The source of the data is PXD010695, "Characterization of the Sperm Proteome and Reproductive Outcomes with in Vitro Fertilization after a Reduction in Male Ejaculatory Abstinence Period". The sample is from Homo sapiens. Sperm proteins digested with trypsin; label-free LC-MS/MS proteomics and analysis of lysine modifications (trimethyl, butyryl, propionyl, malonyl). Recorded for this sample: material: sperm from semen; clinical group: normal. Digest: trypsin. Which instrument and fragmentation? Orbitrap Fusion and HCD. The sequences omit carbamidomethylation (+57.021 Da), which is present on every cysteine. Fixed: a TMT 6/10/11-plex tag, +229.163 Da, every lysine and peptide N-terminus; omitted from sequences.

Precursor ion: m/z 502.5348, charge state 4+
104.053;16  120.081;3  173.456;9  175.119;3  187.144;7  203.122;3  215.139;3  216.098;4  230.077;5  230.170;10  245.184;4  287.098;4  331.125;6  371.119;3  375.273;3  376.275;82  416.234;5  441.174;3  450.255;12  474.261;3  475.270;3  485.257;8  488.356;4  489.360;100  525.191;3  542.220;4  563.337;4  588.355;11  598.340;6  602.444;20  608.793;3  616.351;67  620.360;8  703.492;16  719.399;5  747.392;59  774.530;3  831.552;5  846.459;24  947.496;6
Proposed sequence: DASLMVTNDGATILK
Conf.: very high, 99%
Molecular formula: C81[13C]8H153N19[15N]2O28S | Matched intensity: 86% | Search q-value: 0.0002 | Protein: T-complex protein 1 subunit beta (CCT2, P78371) | Position in protein: 58-72 | Taxon: Homo sapiens | Neutral mass: 2006.110 Da | Residues whose order the peaks leave open: D1-A2, S3-L4, T7-D9
Labelled peaks: 376.275 [y1] | 489.360 [y2] | 245.184 [y2^2+] | 602.444 [y3] | 703.492 [y4] | 774.530 [y5] | 831.552 [y6] | 416.234 [b2] | 616.351 [b4] | 747.392 [b5] | 846.459 [b6] | 485.257 [b3-H2O] | 598.340 [b4-H2O] | 475.270 [a3] | 588.355 [a4] | 719.399 [a5] | 187.144 [int. TI-CO] | 215.139 [int. TI] | 216.098 [int. TN] | 230.077 [int. ND] | 287.098 [int. NDG] | 331.125 [int. TND] | 104.053 [imm M] | 230.170 [whole tag]